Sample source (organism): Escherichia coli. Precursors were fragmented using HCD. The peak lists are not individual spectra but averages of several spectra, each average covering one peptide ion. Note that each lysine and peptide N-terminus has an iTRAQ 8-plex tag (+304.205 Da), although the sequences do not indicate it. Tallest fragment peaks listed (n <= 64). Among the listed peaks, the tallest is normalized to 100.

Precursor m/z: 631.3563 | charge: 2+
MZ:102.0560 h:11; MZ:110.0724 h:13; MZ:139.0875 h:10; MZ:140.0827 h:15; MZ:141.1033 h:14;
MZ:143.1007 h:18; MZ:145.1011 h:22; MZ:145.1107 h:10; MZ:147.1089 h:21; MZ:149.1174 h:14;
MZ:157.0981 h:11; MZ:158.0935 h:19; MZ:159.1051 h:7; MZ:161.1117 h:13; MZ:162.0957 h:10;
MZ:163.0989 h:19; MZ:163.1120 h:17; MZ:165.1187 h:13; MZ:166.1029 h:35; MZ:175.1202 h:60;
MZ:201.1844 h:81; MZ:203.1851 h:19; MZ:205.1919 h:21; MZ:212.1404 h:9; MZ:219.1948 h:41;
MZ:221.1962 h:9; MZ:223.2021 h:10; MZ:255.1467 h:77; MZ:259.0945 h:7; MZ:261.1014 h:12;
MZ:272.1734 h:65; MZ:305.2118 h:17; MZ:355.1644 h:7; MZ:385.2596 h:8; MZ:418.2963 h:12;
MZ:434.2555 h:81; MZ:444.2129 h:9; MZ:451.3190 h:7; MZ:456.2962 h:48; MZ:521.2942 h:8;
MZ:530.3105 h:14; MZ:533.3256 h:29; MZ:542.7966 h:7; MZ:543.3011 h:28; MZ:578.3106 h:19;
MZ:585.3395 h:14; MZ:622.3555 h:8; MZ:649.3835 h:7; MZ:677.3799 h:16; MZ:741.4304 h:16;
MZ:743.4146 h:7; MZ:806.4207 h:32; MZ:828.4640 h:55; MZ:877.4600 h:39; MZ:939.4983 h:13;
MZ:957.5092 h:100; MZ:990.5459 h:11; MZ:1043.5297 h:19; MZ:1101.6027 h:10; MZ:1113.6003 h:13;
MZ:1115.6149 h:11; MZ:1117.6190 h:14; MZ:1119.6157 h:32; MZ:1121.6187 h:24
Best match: ESGVEAIPR [near certain]
Modifications: only the fixed ones
Chemical formula: C47[13C]7H92N15[15N]O18
Monoisotopic mass: 1260.6981 Da
Source protein: Hydrogenase 2 maturation protease (hybD, P37182)
Position in protein: 151-159
Order not fixed by the main ion series: none
Assignments: {"y1+": 175.1202, "y2+": 272.1734, "y3+": 385.2596, "y4+": 456.2962, "y5+": 585.3395, "y7+": 741.4304, "y8+": 828.4640, "b1+": 434.2555, "b2+": 521.2942, "b3+": 578.3106, "b4+": 677.3799, "b5+": 806.4207, "b6+": 877.4600, "b7+": 990.5459, "y1-NH3+": 158.0935, "y2-NH3+": 255.1467, "a4+": 649.3835, "p-H2O++": 622.3555, "int GV": 157.0981, "E immonium": 102.0560, "tag ion": 305.2118}